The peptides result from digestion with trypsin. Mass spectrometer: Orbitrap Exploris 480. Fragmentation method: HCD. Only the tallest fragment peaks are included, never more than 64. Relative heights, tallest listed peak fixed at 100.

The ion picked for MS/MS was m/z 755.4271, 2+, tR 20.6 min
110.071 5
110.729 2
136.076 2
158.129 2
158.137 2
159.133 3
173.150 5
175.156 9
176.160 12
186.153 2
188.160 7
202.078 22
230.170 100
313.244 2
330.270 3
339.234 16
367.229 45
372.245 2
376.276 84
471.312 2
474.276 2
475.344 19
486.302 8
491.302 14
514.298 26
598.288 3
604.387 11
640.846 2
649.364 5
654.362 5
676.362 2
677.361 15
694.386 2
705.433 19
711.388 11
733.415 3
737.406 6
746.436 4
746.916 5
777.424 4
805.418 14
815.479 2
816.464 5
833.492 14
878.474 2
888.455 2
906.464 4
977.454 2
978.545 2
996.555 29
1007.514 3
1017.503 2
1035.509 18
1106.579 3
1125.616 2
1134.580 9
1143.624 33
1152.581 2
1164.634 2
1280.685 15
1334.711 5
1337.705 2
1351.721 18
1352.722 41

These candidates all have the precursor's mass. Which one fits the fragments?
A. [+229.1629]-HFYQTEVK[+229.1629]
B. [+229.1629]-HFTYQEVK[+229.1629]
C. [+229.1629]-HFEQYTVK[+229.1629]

A, [+229.1629]-HFYQTEVK[+229.1629].

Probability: 0.99
Fragment matches: 110.07 imm H, 136.08 imm Y, 230.17 intact tag, 339.23 a1, 367.23 b1, 376.28 y1, 475.34 y2, 486.30 a2, 514.30 b2, 604.39 y3, 649.36 a3, 677.36 b3, 705.43 y4, 746.92 p-NH3^2, 777.42 a4, 805.42 b4, 815.48 y5-H2O, 816.46 y5-NH3, 833.49 y5, 878.47 a5, 888.46 b5-H2O, 906.46 b5, 978.55 y6-H2O, 996.56 y6, 1007.51 a6, 1017.50 b6-H2O, 1035.51 b6, 1106.58 a7, 1125.62 y7-H2O, 1134.58 b7, 1143.62 y7